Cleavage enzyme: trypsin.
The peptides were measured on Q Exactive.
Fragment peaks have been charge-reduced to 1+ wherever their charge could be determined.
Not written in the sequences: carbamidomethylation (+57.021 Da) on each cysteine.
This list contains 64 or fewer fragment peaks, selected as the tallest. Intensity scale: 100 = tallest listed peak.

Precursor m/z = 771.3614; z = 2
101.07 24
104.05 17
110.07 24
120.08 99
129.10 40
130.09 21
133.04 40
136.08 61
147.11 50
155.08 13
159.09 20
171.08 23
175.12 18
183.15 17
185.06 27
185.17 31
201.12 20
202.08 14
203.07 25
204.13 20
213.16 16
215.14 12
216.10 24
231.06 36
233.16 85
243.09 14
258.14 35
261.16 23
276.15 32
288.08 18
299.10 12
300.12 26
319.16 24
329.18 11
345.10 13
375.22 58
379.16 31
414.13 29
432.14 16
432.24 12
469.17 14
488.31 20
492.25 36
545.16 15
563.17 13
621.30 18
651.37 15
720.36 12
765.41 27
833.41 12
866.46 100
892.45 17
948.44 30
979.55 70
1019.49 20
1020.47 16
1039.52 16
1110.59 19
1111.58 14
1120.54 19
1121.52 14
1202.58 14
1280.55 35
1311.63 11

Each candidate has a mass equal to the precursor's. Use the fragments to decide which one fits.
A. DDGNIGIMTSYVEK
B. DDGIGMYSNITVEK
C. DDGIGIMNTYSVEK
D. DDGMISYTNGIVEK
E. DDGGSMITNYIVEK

Which one? E, DDGGSMITNYIVEK.

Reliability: confident
Ions assigned: y1 (147.11); y2 (276.15); y3 (375.22); y4 (488.31); y5 (651.37); y6 (765.41); y7 (866.46); y8 (979.55); y9 (1110.59); b2 (231.06); b3 (288.08); b4 (345.10); b5 (432.14); b6 (563.17); y1-H2O (129.10); y1-NH3 (130.09); y2-H2O (258.14); b5-H2O (414.13); b6-H2O (545.16); a2 (203.07); int(IV-CO) (185.17); int(GGS) (202.08); int(IV) (213.16); int(IT) (215.14); int(TN) (216.10); int(ITN) (329.18); int(TNY) (379.16); int(ITNY) (492.25); imm. M (104.05); imm. Y (136.08)